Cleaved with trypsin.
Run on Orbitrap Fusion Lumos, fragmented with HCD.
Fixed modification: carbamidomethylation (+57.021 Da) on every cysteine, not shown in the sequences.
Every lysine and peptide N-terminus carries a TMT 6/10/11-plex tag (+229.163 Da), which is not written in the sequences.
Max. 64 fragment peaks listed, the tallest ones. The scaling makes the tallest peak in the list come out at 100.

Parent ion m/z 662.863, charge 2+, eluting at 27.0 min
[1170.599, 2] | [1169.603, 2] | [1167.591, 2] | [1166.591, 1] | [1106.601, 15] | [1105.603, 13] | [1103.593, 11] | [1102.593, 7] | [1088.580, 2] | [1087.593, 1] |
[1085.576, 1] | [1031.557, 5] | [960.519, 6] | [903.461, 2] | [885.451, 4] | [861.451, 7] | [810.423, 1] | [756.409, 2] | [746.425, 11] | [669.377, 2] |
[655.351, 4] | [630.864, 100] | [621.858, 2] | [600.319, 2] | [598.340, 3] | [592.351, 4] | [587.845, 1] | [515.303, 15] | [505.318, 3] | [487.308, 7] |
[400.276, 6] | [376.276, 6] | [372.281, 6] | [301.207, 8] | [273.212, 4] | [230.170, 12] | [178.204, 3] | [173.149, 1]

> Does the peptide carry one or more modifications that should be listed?
Yes, list oxidation on M4.

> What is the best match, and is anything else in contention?
AVDM[+15.9949]ASEK
Estimated confidence: 0.99

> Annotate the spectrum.
tag ion	230.170
a1	273.212
b1	301.207
a2	372.281
y1	376.276
b2	400.276
a3	487.308
y2	505.318
b3	515.303
y3	592.351
b4-CH4SO	598.340
p-CH4SO²⁺	630.864
b5-CH4SO	669.377
y5-CH4SO	746.425
b6-CH4SO	756.409
y5	810.423
y6-CH4SO	861.451
b7-CH4SO	885.451
y7-CH4SO	960.519